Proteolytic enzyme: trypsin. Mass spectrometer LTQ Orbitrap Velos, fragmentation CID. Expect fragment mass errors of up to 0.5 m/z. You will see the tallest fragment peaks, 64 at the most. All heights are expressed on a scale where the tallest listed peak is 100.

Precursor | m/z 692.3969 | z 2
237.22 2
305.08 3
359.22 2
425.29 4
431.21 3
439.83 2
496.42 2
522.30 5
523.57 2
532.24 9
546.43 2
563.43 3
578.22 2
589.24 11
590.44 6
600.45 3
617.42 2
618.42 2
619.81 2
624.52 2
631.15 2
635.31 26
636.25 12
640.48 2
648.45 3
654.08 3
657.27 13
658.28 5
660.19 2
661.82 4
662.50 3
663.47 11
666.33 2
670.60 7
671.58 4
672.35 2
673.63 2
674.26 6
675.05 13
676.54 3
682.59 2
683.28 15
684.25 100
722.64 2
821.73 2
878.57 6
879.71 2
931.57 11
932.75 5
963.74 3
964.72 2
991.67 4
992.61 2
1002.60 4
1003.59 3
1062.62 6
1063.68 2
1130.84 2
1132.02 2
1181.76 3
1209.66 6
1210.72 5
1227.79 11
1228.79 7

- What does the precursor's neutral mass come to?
  With 1.00728 as the proton mass, (m/z − 1.00728) × 2 = 1382.779 Da.

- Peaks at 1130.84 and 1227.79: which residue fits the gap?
  gap=96.95; residue=proline (P); residue mass=97.05

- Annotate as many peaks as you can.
  563.43 = y5; 662.50 = y6 +V; 931.57 = y9 +PAT; 1002.60 = y10 +A; 1130.84 = y11 +Q; 1227.79 = y12 +P; 878.57 = b9; 991.67 = b10 +L; 1062.62 = b11 +A; 237.22 = b2-NH3; 532.24 = b5-H2O; 425.29 = a4; 522.30 = a5; 1181.76 = a12; 683.28 = p-H2O^2+; 684.25 = p-NH3^2+; 879.71 = b9 13C; 932.75 = y9 13C; 992.61 = b10 13C; 1003.59 = y10 13C; 1063.68 = b11 13C; 1228.79 = y12 13C

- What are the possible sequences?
  RPQAPATVGLAFR
Confidence: very strong

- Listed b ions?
  b9, b10 and b11.

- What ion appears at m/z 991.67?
  You are looking at b10 at m/z 991.67, which corresponds to the first 10 residues (RPQAPATVGL), charge 1+.

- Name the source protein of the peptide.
  Elongin-B (Elob, P62869), residues 68 to 80.